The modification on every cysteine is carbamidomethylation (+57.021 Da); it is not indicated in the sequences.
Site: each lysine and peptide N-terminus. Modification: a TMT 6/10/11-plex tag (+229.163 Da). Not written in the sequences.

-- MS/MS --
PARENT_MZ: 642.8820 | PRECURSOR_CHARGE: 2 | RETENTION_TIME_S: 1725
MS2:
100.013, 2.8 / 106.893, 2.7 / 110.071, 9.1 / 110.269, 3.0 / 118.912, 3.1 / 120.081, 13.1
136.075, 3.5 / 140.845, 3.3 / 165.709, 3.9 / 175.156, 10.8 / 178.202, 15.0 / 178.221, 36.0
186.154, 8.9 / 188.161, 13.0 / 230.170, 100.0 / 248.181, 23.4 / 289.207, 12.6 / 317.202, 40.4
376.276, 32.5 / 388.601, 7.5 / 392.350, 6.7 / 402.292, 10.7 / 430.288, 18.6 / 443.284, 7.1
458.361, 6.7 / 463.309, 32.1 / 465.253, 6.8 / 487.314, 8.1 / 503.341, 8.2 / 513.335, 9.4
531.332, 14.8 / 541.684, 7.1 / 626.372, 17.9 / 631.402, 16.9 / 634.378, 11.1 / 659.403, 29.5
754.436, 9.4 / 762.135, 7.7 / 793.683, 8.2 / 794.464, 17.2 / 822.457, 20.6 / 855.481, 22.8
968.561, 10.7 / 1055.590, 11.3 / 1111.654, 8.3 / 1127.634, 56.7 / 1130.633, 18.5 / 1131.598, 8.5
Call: SLTQYSK [99%]
Modified residues: only the fixed ones | Molecular formula: C52[13C]8H99N11[15N]2O17 | Calculated monoisotopic mass: 1283.7491 Da | Error: +0.3 ppm | Intensity explained: 57% | Backbone bonds with an ion: 6 of 6 | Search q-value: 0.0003 | Neutral mass: 1283.749 Da | Termini: one end was not made by the enzyme | Stretches of unproven order: none
Labelled peaks: 376.276 y1 | 463.309 y2 | 626.372 y3 | 754.436 y4 | 855.481 y5 | 968.561 y6 | 317.202 b1 | 430.288 b2 | 531.332 b3 | 659.403 b4 | 822.457 b5 | 289.207 a1 | 402.292 a2 | 503.341 a3 | 631.402 a4 | 794.464 a5 | 634.378 prec-NH3 2+ | 136.075 imm. Y | 230.170 cleaved tag

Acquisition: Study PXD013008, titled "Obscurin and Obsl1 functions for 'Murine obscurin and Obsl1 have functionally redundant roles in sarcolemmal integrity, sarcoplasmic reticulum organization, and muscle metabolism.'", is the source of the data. In terms of species, the sample is from Mus musculus. Whole muscle lysed, acto-myosin removed by precipitation, trypsin digest, isobaric TMT labelling, pooled and fractionated by high pH reverse phase; nano UPLC C18 on Orbitrap with HCD and EThcD fragmentation. Sample conditions: run type: fraction series; material: soleus muscle. The digesting enzyme was trypsin. Instrument = LTQ Orbitrap Elite; fragmentation = HCD.